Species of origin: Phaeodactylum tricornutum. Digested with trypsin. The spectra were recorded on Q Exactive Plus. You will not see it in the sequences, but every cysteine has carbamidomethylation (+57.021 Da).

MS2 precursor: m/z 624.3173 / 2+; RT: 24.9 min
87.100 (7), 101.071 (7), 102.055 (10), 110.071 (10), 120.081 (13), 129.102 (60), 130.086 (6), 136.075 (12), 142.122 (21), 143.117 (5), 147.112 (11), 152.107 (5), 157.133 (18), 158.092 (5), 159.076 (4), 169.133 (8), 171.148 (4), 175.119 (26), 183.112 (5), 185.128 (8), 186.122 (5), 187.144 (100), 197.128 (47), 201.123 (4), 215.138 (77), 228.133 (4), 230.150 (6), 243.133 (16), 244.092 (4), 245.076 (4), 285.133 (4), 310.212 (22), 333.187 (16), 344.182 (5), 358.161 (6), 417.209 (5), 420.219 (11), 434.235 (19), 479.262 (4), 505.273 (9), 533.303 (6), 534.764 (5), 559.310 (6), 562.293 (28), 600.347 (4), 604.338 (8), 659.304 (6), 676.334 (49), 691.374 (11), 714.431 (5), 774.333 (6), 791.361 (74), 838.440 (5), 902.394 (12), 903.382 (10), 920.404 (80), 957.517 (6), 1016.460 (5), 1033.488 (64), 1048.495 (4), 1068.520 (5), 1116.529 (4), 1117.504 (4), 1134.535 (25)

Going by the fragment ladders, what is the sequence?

With a charge of 2+, the precursor at m/z 624.3173 amounts to 1246.620 Da as a neutral molecule.

Reading from the C-terminal end, the y series starts at water plus a proton (19.018):
y1 175.119: +156.101 = R
y3 333.187: +158.068 = tentatively A + S, or G + T, order unknown
y4 434.235: +101.048 = T
y5 505.273: +71.038 = A
y6 562.293: +57.020 = G
y7 676.334: +114.041 = N
y8 791.361: +115.027 = D
y9 920.404: +129.043 = E
y10 1033.488: +113.084 = L/I
y11 1134.535: +101.047 = T
Remaining mass between the last y ion and MH+: 113.09 = L/I

Partial sequence: LTLEDNGAT(158.068 Da)R. Read L as L or I.

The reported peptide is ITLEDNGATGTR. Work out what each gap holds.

158.068 Da is GT, whose residues add up to 158.069.
The whole peptide comes to 1246.615 Da, against 1246.620 measured.

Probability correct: 0.99
Identified fragments: immonium E 102.055, y1-NH3 158.092, TG internal 159.076, y1 175.119, a2 187.144, b2-H2O 197.128, b2 215.138, LE internal 243.133, ED internal 245.076, b3-H2O 310.212, y3 333.187, TLE internal 344.182, LED internal 358.161, y4-NH3 417.209, y4 434.235, y5 505.273, y6 562.293, y7-NH3 659.304, y7 676.334, y8-NH3 774.333, y8 791.361, y9-H2O 902.394, y9-NH3 903.382, y9 920.404, y10-NH3 1016.460, y10 1033.488, y11-H2O 1116.529, y11-NH3 1117.504, y11 1134.535